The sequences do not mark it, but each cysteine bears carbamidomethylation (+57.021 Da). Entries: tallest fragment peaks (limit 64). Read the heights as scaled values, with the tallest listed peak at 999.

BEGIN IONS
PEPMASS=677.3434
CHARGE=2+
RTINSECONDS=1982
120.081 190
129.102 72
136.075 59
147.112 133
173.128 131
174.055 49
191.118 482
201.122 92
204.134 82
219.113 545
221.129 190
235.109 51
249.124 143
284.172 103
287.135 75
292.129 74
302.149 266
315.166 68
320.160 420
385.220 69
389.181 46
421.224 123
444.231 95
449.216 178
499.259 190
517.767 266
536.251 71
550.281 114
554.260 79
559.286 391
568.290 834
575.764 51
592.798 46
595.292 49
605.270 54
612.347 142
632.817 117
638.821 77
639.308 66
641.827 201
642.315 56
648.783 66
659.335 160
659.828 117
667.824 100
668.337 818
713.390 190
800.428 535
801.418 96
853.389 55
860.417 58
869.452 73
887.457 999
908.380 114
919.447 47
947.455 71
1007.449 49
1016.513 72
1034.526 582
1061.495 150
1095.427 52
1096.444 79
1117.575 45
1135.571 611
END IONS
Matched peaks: Imm-F 120.081, y1-H2O 129.102, y1 147.112, a2 191.118, b2 219.113, internal-FT-CO 221.129, internal-FS 235.109, internal-FT 249.124, y2 284.172, b3-H2O 302.149, b3 320.160, y3 385.220, y8 2+ 444.231, b4-H2O 449.216, y4 499.259, y9 2+ 517.767, b5-H2O 536.251, b5 554.260, y10-H2O 2+ 559.286, y10 2+ 568.290, b11-H2O 2+ 595.292, y5 612.347, y11-H2O 2+ 632.817, y11 2+ 641.827, precursor-H2O 2+ 668.337, y6 713.390, y7 800.428, y8-H2O 869.452, y8 887.457, y9-H2O 1016.513, y9 1034.526, y10 1135.571
Likeliest peptide: AFTFSSTLNTHK
Reliability: 99%
Elemental formula: C61H92N16O19
Theoretical neutral mass: 1352.6725 Da
Intensity explained: 78%
Neutral mass: 1352.672 Da

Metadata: Fragmented using HCD. Source: synthetic peptides.